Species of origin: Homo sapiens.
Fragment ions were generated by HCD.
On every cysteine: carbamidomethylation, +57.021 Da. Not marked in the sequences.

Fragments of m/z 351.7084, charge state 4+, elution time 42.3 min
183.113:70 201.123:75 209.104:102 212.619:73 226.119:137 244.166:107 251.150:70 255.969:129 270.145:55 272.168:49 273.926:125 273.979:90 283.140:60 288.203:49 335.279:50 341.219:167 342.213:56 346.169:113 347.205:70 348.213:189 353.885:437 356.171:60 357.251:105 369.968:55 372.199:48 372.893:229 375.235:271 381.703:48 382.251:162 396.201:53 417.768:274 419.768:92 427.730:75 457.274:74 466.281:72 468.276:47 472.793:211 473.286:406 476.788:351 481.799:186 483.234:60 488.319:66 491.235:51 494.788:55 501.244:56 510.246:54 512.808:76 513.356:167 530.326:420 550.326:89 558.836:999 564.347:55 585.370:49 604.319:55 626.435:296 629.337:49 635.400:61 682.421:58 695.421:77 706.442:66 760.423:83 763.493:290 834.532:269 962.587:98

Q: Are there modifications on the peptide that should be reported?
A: No.

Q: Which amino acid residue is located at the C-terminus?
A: Residue: lysine (K).

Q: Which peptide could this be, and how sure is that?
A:
* SSLGPQAHLRPLK [99%]

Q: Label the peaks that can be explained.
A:
mz,ion
183.113,int(SL-H2O)
201.123,int(SL)
209.104,int(AH)
226.119,int(PQ)
251.150,int(HL)
270.145,b3-H2O
283.140,int(GPQ)
347.205,precursor-H2O++++
353.885,y9+++
357.251,y3
372.893,y10+++
382.251,y6++
417.768,y7++
473.286,y8-NH3++
481.799,y8++
513.356,y4
530.326,y9++
550.326,y10-NH3++
558.836,y10++
626.435,y5
763.493,y6
834.532,y7
962.587,y8